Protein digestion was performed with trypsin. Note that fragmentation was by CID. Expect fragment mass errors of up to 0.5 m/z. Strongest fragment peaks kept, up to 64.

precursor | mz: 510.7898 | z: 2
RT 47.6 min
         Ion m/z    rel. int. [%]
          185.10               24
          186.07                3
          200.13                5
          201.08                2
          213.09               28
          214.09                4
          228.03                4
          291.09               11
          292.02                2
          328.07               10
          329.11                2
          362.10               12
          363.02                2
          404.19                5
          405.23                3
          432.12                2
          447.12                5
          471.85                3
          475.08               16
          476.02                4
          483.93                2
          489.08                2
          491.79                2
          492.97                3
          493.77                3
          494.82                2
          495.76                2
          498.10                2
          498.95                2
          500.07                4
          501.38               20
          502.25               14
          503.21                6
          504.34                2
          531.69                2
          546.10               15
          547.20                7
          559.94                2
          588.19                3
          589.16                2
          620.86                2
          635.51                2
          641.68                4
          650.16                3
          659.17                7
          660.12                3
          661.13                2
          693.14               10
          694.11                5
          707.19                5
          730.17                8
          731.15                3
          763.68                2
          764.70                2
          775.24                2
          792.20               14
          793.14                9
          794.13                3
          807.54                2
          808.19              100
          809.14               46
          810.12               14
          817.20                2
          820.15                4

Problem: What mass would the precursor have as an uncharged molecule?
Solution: 1019.565 Da, the result of (m/z minus 1.00728) times 2.

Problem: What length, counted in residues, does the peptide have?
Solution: Residue count: 10.

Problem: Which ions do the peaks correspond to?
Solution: y3+ at 291.09, y4+ at 362.10, y7+ at 693.14, y8+ at 808.19, b2+ at 213.09, b3+ at 328.07, b6+ at 659.17, b7+ at 730.17, a2+ at 185.10, a4+ at 447.12, b4+ or y5+ at 475.08, y6+ or b5+ at 546.10, precursor-H2O++ at 501.38, y4+ iso1 at 363.02, b6+ iso1 at 660.12, y7+ iso1 at 694.11, b7+ iso1 at 731.15, y8+ iso1 at 809.14

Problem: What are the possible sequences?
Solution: LVDFALASGK
Certainty: 99%
Runners-up: none

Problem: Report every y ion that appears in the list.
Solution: y3, y4, y7 and y8.